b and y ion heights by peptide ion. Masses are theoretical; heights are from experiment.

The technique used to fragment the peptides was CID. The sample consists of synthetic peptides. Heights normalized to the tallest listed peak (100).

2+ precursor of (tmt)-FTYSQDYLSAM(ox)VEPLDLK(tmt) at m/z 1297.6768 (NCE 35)
376.276 / 8.3% = y1
489.360 / 91.7% = y2
604.387 / 16.7% = y3
641.350 / 8.3% = b3
728.382 / 8.3% = b4
814.524 / 100.0% = y5
856.440 / 8.3% = b5
943.566 / 33.3% = y6
971.467 / 91.7% = b6
1042.635 / 33.3% = y7
1134.531 / 41.7% = b7
1189.670 / 25.0% = y8
1247.615 / 75.0% = b8
1260.707 / 25.0% = y9
1334.647 / 25.0% = b9
1347.739 / 41.7% = y10
1405.684 / 25.0% = b10
1460.823 / 16.7% = y11
1552.719 / 16.7% = b11
1623.886 / 50.0% = y12
1651.787 / 33.3% = b12
1738.913 / 8.3% = y13
1780.830 / 66.7% = b13
1954.004 / 8.3% = y15

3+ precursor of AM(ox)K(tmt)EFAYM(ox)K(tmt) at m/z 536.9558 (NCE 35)
219.080 / 3.0% = b2
262.159 / 6.0% = y2++
288.672 / 8.0% = b3++
343.691 / 30.0% = y3++
353.194 / 12.0% = b4++
376.276 / 70.0% = y1
379.209 / 16.0% = y4++
426.728 / 33.0% = b5++
452.744 / 50.0% = y5++
462.247 / 57.0% = b6++
517.265 / 22.0% = y6++
523.311 / 100.0% = y2
543.778 / 10.0% = b7++
576.338 / 11.0% = b3
617.296 / 21.0% = b8++
686.374 / 69.0% = y3
695.894 / 18.0% = y7++
705.380 / 17.0% = b4
757.412 / 39.0% = y4
769.412 / 1.0% = y8++
852.449 / 11.0% = b5
904.480 / 6.0% = y5
923.486 / 13.0% = b6

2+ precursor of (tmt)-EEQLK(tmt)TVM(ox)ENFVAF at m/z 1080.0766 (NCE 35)
359.213 / 5.0% = b1
488.255 / 2.0% = b2
616.314 / 11.0% = b3
643.890 / 4.0% = b7++
715.881 / 32.0% = y10++
717.407 / 3.0% = b8++
729.398 / 3.0% = b4
772.423 / 2.0% = y11++
781.929 / 10.0% = b9++
838.950 / 19.0% = b10++
912.484 / 41.0% = b11++
962.018 / 100.0% = b12++
997.537 / 71.0% = b13++
1086.656 / 3.0% = b5
1187.704 / 2.0% = b6
1286.772 / 7.0% = b7
1430.755 / 3.0% = y10
1433.807 / 1.0% = b8
1562.850 / 1.0% = b9

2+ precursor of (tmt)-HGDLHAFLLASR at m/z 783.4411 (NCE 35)
262.151 / 1.0% = y2
333.188 / 2.0% = y3
367.229 / 12.0% = b1
424.251 / 3.0% = b2
430.732 / 20.0% = b6++
446.272 / 3.0% = y4
504.267 / 24.0% = b7++
539.278 / 95.0% = b3
559.356 / 5.0% = y5
560.809 / 29.0% = b8++
571.819 / 3.0% = y10++
600.330 / 2.0% = y11++
617.351 / 9.0% = b9++
652.362 / 17.0% = b4
696.385 / 4.0% = b11++
706.425 / 12.0% = y6
777.462 / 5.0% = y7
789.421 / 6.0% = b5
860.458 / 9.0% = b6
914.521 / 21.0% = y8
1007.526 / 7.0% = b7
1027.605 / 100.0% = y9
1120.610 / 6.0% = b8
1142.632 / 7.0% = y10
1199.653 / 32.0% = y11
1233.694 / 4.0% = b9
1304.731 / 3.0% = b10
1391.763 / 4.0% = b11

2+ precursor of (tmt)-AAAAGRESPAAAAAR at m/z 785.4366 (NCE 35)
301.207 / 14.0% = b1
317.193 / 3.0% = y3
372.244 / 19.0% = b2
388.230 / 5.0% = y4
443.282 / 18.0% = b3
459.267 / 6.0% = y5
472.262 / 2.0% = b8++
500.270 / 2.0% = y10++
514.319 / 18.0% = b4
520.788 / 1.0% = b9++
528.781 / 2.0% = y11++
530.305 / 2.0% = y6
556.307 / 6.0% = b10++
564.299 / 5.0% = y12++
571.340 / 8.0% = b5
591.825 / 17.0% = b11++
599.818 / 8.0% = y13++
627.357 / 60.0% = y7
635.337 / 9.0% = y14++
662.862 / 74.0% = b13++
698.381 / 100.0% = b14++
714.389 / 72.0% = y8
727.441 / 25.0% = b6
843.432 / 26.0% = y9
856.484 / 42.0% = b7
943.516 / 15.0% = b8
999.533 / 2.0% = y10
1040.569 / 7.0% = b9
1056.554 / 4.0% = y11
1111.606 / 12.0% = b10
1127.592 / 2.0% = y12
1182.643 / 14.0% = b11
1198.629 / 2.0% = y13
1253.680 / 15.0% = b12
1269.666 / 2.0% = y14
1324.717 / 14.0% = b13
1395.754 / 66.0% = b14

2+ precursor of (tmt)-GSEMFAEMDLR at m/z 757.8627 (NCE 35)
287.192 / 2.0% = b1
288.203 / 55.0% = y2
374.224 / 2.0% = b2
503.266 / 9.0% = b3
534.270 / 7.0% = y4
571.254 / 1.0% = y9++
634.307 / 11.0% = b4
663.313 / 2.0% = y5
734.350 / 6.0% = y6
781.375 / 10.0% = b5
852.412 / 13.0% = b6
881.419 / 5.0% = y7
981.455 / 23.0% = b7
1012.459 / 8.0% = y8
1112.495 / 5.0% = b8
1141.502 / 2.0% = y9
1227.522 / 100.0% = b9
1228.534 / 45.0% = y10
1340.606 / 5.0% = b10

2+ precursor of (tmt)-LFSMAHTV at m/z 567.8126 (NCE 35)
219.134 / 5.0% = y2
343.254 / 3.0% = b1
356.193 / 7.0% = y3
427.230 / 2.0% = y4
458.749 / 63.0% = b6++
490.323 / 5.0% = b2
509.273 / 100.0% = b7++
577.355 / 3.0% = b3
645.302 / 3.0% = y6
708.395 / 14.0% = b4
779.432 / 79.0% = b5
792.371 / 2.0% = y7
916.491 / 11.0% = b6

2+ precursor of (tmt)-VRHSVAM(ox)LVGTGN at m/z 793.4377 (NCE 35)
513.789 / 40.0% = b7++
570.331 / 80.0% = b8++
619.866 / 100.0% = b9++
648.376 / 40.0% = b10++
698.900 / 40.0% = b11++
727.411 / 60.0% = b12++
778.376 / 20.0% = y8
808.499 / 20.0% = b5

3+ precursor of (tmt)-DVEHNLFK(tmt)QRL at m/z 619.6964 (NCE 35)
288.203 / 2.5% = y2
345.197 / 36.3% = b1
355.687 / 27.5% = b4++
387.263 / 2.5% = y4++
412.709 / 62.5% = b5++
416.262 / 12.5% = y3
444.266 / 11.2% = b2
460.798 / 12.5% = y5++
469.251 / 22.5% = b6++
517.340 / 12.5% = y6++
542.785 / 11.2% = b7++
573.308 / 80.0% = b3
574.361 / 37.5% = y7++
642.891 / 100.0% = y8++
707.412 / 12.5% = y9++
710.367 / 17.5% = b4
721.414 / 21.3% = b8++
756.946 / 53.8% = y10++
773.519 / 15.0% = y4
785.443 / 22.5% = b9++
824.410 / 7.5% = b5
920.588 / 13.7% = y5
937.494 / 3.8% = b6
1033.672 / 5.0% = y6
1084.562 / 6.2% = b7
1147.715 / 5.0% = y7
1284.774 / 1.2% = y8